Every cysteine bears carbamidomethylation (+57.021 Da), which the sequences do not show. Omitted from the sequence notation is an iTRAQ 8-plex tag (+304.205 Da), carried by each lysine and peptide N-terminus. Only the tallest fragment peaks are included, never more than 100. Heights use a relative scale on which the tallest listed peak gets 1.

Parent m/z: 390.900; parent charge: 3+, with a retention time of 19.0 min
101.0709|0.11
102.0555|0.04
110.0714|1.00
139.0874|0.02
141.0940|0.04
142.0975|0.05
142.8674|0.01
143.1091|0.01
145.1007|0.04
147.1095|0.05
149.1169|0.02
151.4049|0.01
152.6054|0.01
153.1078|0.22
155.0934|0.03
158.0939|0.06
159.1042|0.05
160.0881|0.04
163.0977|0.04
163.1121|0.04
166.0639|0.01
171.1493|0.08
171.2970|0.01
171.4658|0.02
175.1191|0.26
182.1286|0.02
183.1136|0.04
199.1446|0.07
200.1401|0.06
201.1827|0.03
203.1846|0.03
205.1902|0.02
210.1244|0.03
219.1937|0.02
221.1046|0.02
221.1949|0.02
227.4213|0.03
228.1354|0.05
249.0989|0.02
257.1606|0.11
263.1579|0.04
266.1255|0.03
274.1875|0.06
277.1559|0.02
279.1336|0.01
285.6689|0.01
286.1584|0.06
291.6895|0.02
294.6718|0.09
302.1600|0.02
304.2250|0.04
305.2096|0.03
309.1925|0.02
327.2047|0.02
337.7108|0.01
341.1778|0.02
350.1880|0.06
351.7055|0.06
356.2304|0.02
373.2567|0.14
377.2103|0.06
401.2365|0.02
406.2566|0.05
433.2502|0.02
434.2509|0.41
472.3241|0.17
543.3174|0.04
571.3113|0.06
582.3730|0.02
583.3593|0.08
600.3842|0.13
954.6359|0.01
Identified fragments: y1+ = 175.1191 | y2+ = 274.1875 | y3+ = 373.2567 | y4+ = 472.3241 | y5+ = 600.3842 | b1+ = 434.2509 | b2+ = 571.3113 | b2++ = 286.1584 | b3++ = 350.1880 | y1-NH3+ = 158.0939 | y2-NH3+ = 257.1606 | y3-NH3+ = 356.2304 | y5-NH3+ = 583.3593 | b2-H2O++ = 277.1559 | a1+ = 406.2566 | a2+ = 543.3174 | int. VV-CO = 171.1493 | int. VV = 199.1446 | int. QV-CO = 200.1401 | int. QV = 228.1354 | int. HQ = 266.1255 | int. QVV = 327.2047 | imm. Q = 101.0709 | imm. E = 102.0555 | imm. H = 110.0714
Leading candidate: EHQVVVR, confident, 99%
Mods: only the fixed ones | Chemical formula: C44[13C]7H87N16[15N]O14 | Matched intensity: 68% | Cleavages seen: 6 of 6 | Residues the ladder does not order: none

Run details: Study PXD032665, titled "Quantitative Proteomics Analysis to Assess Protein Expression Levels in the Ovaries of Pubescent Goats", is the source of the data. Species: Capra hircus. Conditions of this sample: strain: Anhui white goat; material: ovary; itraq mix: prepubertal and pubertal ovaries. Peptides were produced with trypsin as the protease. Tandem mass spectra were obtained on Q Exactive HF.